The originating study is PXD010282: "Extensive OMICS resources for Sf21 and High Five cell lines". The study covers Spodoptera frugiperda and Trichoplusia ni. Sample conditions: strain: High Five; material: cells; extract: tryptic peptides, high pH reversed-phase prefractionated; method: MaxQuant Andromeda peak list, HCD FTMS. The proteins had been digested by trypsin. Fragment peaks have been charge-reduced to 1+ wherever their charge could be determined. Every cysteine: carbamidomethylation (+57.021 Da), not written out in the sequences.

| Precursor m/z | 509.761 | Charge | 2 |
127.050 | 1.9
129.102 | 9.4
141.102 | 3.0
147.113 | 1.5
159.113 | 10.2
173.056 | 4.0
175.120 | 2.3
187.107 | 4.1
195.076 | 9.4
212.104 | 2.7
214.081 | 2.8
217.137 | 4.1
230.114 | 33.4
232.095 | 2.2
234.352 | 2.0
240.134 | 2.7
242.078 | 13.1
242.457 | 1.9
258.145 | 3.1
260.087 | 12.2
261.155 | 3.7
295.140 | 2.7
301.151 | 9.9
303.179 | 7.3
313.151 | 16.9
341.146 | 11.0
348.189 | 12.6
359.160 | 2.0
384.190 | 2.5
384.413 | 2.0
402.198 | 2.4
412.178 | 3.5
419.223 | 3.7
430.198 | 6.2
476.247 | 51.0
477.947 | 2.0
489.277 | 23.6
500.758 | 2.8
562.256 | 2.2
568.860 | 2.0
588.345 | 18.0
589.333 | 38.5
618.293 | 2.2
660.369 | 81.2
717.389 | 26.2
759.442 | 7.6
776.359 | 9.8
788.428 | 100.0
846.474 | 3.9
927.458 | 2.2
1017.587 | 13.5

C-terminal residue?
Lysine (K)

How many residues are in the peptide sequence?
Its length is 12 residues.

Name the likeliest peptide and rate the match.
GDSVAIGASGGK [0.99]

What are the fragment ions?
y(8) = 660.369 | y(6) = 476.247 | y(7) = 589.333 | y(6)-NH3(2+) = 230.114 | b(3)-H2O = 242.078 | y(4) = 348.189 | b(3) = 260.087 | b(4)-H2O = 341.146 | y(1)-H2O = 129.102 | y(9) = 759.442 | b(5) = 430.198 | y(2)-NH3 = 187.107 | b(2) = 173.056 | y(10) = 846.474 | y(3) = 261.155 | y(5) = 419.223 | b(5)-H2O = 412.178 | internal-SVA = 258.145 | prec-H2O(2+) = 500.758 | internal-SVA-H2O = 240.134 | y(5)-NH3 = 402.198 | a(3) = 232.095 | b(4) = 359.160 | y(1) = 147.113

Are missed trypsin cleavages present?
The peptide contains none.

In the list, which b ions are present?
b2, b3, b4 and b5.

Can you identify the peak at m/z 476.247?
m/z 476.247 is y(6): the last 6 residues (GASGGK), charge 1+.

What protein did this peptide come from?
Cytoplasmic tRNA 2-thiolation protein 1 (LOC118266657, A0A9R0D0N3, Spodoptera frugiperda), residues 50 to 61; number of other genes with the same peptide: 2.